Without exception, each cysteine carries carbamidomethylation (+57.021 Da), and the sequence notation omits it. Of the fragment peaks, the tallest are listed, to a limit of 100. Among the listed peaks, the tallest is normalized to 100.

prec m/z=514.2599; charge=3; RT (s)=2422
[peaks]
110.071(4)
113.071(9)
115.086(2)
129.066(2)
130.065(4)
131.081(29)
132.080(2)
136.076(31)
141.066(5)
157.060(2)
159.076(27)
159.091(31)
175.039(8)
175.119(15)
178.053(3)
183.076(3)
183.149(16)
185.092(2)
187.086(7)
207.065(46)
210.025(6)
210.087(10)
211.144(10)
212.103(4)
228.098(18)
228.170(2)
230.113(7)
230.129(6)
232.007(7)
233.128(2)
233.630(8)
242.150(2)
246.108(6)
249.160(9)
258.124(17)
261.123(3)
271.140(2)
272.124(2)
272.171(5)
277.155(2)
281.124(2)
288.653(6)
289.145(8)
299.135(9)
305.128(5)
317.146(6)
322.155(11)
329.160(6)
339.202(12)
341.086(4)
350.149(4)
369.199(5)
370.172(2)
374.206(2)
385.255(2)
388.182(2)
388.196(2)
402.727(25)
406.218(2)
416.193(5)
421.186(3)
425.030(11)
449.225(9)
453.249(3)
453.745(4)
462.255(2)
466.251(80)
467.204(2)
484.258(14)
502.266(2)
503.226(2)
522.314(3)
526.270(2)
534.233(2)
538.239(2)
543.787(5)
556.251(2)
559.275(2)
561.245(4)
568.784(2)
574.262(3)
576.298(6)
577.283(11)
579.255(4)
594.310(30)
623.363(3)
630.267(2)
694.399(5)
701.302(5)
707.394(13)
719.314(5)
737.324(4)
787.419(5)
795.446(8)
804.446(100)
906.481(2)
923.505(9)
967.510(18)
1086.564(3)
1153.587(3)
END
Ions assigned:
110.071 Imm-H
131.081 a2
136.076 Imm-Y
141.066 b2-H2O
159.076 b2
159.091 Imm-W
175.119 y1
183.149 PI-CO internal
211.144 PI internal
212.103 SAA-H2O internal
228.098 b3-H2O
230.113 SAA internal
230.129 AW-CO internal
233.128 YP-CO internal
233.630 y4^2
242.150 IQ internal
246.108 b3
258.124 AW internal
261.123 YP internal
289.145 y5-NH3^2
299.135 b4-H2O
317.146 b4
322.155 WY-CO internal
329.160 AAW internal
339.202 PIQ internal
350.149 WY internal
369.199 y3
370.172 b5-H2O
374.206 YPI internal
388.182 b5
402.727 y7^2
416.193 SAAW internal
421.186 AWY internal
449.225 y4-NH3
466.251 y4
484.258 y8^2
502.266 YPIQ internal
556.251 b6-H2O
568.784 y9-NH3^2
574.262 b6
577.283 y5-NH3
594.310 y5
707.394 y6
719.314 b7-H2O
737.324 b7
787.419 y7-NH3
804.446 y7
967.510 y8
1153.587 y9
Putative peptide: ASSAAWYPIQPGHR, almost certain
PTMs: none; Chemical formula: C70H101N21O19; Precursor mass error: -0.3 ppm; Bond coverage: 11 of 13; Observed mass: 1539.758 Da

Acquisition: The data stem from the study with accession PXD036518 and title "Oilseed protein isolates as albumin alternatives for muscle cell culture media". Experimental condition: organism: Brassica napus; material: rapeseed protein isolate; extract: alkaline extraction, acid precipitation, soluble at pH 7.2, ultrafiltration 3 kDa. Protease: trypsin. For these measurements the instrument was Orbitrap Exploris 480 and fragmentation was done by HCD.